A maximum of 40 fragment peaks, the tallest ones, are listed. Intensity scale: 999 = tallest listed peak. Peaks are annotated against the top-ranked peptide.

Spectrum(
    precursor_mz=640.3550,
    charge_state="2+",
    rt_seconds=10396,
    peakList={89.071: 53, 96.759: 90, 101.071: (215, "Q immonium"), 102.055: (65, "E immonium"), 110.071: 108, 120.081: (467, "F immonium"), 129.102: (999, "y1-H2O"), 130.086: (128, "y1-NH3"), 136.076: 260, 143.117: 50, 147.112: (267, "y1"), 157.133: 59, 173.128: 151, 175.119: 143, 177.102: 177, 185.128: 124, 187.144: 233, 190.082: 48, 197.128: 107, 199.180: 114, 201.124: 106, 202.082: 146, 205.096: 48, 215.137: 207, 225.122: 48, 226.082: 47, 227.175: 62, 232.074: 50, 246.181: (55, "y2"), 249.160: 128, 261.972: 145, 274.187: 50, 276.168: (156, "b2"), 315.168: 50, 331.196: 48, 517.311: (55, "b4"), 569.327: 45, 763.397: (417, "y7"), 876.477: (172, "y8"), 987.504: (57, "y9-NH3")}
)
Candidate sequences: {"KFQLPEGFSVK": "99%"}
Modifications: none
Error: -1.4 ppm
Bond coverage: 5 of 10
Measured neutral mass: 1278.695 Da
Residues whose order the peaks leave open: K1-F2, P5-S9

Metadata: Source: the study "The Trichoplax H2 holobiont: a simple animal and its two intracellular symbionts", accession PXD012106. The sample originates from Trichoplax sp. H2. Experimental condition: material: whole animals. Protease for the digest: trypsin. Mass spectrometer Q Exactive, fragmentation HCD.